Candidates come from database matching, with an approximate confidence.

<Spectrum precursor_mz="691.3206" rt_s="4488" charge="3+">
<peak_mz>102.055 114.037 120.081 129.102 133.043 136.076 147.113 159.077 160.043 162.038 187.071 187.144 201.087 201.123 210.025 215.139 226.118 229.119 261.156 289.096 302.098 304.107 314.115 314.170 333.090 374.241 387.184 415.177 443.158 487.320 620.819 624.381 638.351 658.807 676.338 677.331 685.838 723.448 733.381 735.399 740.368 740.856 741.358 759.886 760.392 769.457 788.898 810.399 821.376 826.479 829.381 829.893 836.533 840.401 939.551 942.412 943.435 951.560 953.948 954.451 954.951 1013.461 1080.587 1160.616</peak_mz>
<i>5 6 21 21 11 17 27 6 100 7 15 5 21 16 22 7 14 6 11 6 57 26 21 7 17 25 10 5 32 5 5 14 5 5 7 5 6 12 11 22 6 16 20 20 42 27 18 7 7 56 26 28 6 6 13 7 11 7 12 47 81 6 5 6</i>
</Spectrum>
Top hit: ADDLC[+57.0215]QEC[+57.0215]EDIVHILNK (99%)
PTMs: carbamidomethylation on C5 and carbamidomethylation on C8; Intensity explained: 30%; Backbone bonds with an ion: 13 of 16; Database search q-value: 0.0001; Taxon: Homo sapiens; Termini: one end was not made by the enzyme; Order not shown by the fragments: A1-D2, C5-E7
Fragment annotation:
y1: 147.113
y2: 261.156
y3: 374.241
y4: 487.320
y5: 624.381
y6: 723.448
y7: 836.533
y8: 951.560
y9: 1080.587
y10++: 620.819
y13++: 829.381
y15++: 943.435
b2: 187.071
b3: 302.098
b4: 415.177
y1-H2O: 129.102
y11-H2O++: 676.338
y12-H2O++: 740.368
y12-NH3++: 740.856
a2: 159.077
a4: 387.184
E immonium: 102.055
C(cam) immonium: 133.043
y12-NH3++ iso1: 741.358

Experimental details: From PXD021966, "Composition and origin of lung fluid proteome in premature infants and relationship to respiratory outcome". The specimen is from Homo sapiens. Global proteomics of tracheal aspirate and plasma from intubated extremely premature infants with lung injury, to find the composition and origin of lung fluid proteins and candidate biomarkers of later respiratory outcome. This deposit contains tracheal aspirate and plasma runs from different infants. Sample conditions: material: tracheal aspirate; clinical group: intubated premature infant with lung injury. Proteins were subjected to digestion with trypsin. Setup: Q Exactive, HCD.